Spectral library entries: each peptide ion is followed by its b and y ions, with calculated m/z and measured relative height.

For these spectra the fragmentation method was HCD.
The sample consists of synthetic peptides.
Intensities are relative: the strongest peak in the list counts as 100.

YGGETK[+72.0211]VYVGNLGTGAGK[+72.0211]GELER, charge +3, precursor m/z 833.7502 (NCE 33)
#1 175.119 | 48.8 = y1
#2 221.092 | 9.9 = b2
#3 278.114 | 12.0 = b3
#4 304.162 | 13.4 = y2
#5 402.217 | 2.6 = y6++
#6 407.156 | 12.7 = b4
#7 417.246 | 22.3 = y3
#8 430.727 | 5.1 = y7++
#9 466.246 | 2.0 = y8++
#10 485.729 | 2.4 = b8++
#11 508.204 | 3.4 = b5
#12 546.288 | 11.0 = y4
#13 603.310 | 91.5 = y5
#14 677.338 | 6.2 = b12++
#15 708.320 | 16.4 = b6
#16 803.426 | 24.6 = y6
#17 807.388 | 34.2 = b7
#18 860.447 | 89.6 = y7
#19 931.484 | 37.9 = y8
#20 970.452 | 19.2 = b8
#21 988.506 | 77.9 = y9
#22 1069.520 | 9.8 = b9
#23 1089.553 | 36.5 = y10
#24 1126.542 | 3.4 = b10
#25 1146.575 | 100.0 = y11
#26 1240.584 | 8.0 = b11
#27 1259.659 | 8.7 = y12
#28 1353.668 | 4.0 = b12
#29 1373.702 | 3.2 = y13
#30 1430.723 | 15.8 = y14

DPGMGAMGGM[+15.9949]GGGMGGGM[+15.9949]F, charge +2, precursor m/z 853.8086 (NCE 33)
#1 166.086 | 35.5 = y1
#2 213.087 | 36.9 = b2
#3 270.108 | 82.0 = b3
#4 313.122 | 39.4 = y2
#5 370.143 | 15.8 = y3
#6 401.149 | 17.8 = b4
#7 427.165 | 6.4 = y4
#8 458.170 | 20.5 = b5
#9 484.186 | 22.5 = y5
#10 529.208 | 57.6 = b6
#11 615.227 | 12.9 = y6
#12 660.248 | 37.7 = b7
#13 672.248 | 9.3 = y7
#14 717.269 | 14.0 = b8
#15 729.269 | 7.6 = y8
#16 774.291 | 20.8 = b9
#17 786.291 | 8.7 = y9
#18 921.326 | 41.5 = b10
#19 933.326 | 5.4 = y10
#20 978.348 | 16.7 = b11
#21 1035.369 | 17.6 = b12
#22 1092.391 | 100.0 = b13
#23 1223.431 | 8.9 = b14
#24 1394.496 | 5.8 = b17

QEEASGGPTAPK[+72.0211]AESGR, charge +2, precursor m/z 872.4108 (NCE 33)
#1 175.119 | 4.1 = y1
#2 232.140 | 3.4 = y2
#3 258.108 | 14.7 = b2
#4 319.172 | 14.8 = y3
#5 387.151 | 12.9 = b3
#6 444.233 | 1.7 = y8++
#7 448.215 | 9.7 = y4
#8 458.188 | 3.6 = b4
#9 519.252 | 12.3 = y5
#10 543.283 | 3.7 = y10++
#11 545.220 | 1.2 = b5
#12 571.794 | 0.9 = y11++
#13 602.242 | 1.0 = b6
#14 643.820 | 0.3 = y13++
#15 659.263 | 1.9 = b7
#16 679.339 | 0.2 = y14++
#17 719.368 | 3.7 = y6
#18 756.316 | 0.4 = b8
#19 808.382 | 0.3 = y16++
#20 816.421 | 100.0 = y7
#21 857.364 | 0.9 = b9
#22 887.458 | 20.4 = y8
#23 928.401 | 1.3 = b10
#24 988.506 | 6.6 = y9
#25 1085.559 | 42.5 = y10
#26 1142.580 | 26.1 = y11
#27 1199.601 | 41.8 = y12
#28 1225.570 | 0.4 = b12
#29 1286.634 | 39.2 = y13
#30 1357.671 | 20.1 = y14
#31 1486.713 | 13.4 = y15
#32 1615.756 | 0.9 = y16

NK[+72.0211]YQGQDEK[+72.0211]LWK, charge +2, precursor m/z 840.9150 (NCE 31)
#1 147.113 | 12.3 = y1
#2 315.166 | 100.0 = b2
#3 333.192 | 19.5 = y2
#4 446.276 | 5.0 = y3
#5 478.230 | 23.6 = b3
#6 606.288 | 2.3 = b4
#7 646.392 | 7.2 = y4
#8 775.435 | 4.1 = y5
#9 791.368 | 4.1 = b6
#10 890.462 | 5.3 = y6
#11 906.395 | 1.0 = b7
#12 1018.520 | 11.6 = y7
#13 1075.542 | 32.2 = y8
#14 1203.600 | 13.3 = y9
#15 1235.554 | 0.2 = b9
#16 1348.638 | 0.6 = b10
#17 1366.664 | 28.0 = y10

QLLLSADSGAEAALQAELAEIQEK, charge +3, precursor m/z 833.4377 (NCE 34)
#1 147.113 | 8.1 = y1
#2 242.150 | 52.2 = b2
#3 355.234 | 32.3 = b3
#4 1015.997 | 100.0 = y20++
#5 1072.540 | 59.1 = y21++
#6 1129.082 | 42.3 = y22++

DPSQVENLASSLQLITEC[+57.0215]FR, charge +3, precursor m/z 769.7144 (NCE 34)
#1 175.119 | 17.1 = y1
#2 213.087 | 5.4 = b2
#3 322.187 | 7.9 = y2
#4 428.178 | 11.2 = b4
#5 482.218 | 16.8 = y3
#6 527.246 | 8.0 = b5
#7 611.261 | 12.1 = y4
#8 656.289 | 5.0 = b6
#9 712.308 | 50.8 = y5
#10 770.332 | 100.0 = b7
#11 825.392 | 50.3 = y6
#12 883.416 | 26.9 = b8
#13 938.476 | 39.0 = y7
#14 940.483 | 8.5 = y16++
#15 954.453 | 16.1 = b9
#16 1066.535 | 30.0 = y8
#17 1353.683 | 6.2 = y11

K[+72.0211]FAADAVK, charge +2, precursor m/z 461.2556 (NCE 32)
#1 147.113 | 34.1 = y1
#2 246.181 | 13.1 = y2
#3 317.218 | 15.2 = y3
#4 348.192 | 20.5 = b2
#5 361.198 | 1.7 = y7++
#6 419.229 | 16.9 = b3
#7 432.245 | 6.4 = y4
#8 490.266 | 2.7 = b4
#9 503.282 | 20.7 = y5
#10 574.320 | 100.0 = y6
#11 605.293 | 6.1 = b5
#12 676.330 | 5.5 = b6
#13 721.388 | 48.2 = y7
#14 775.398 | 0.8 = b7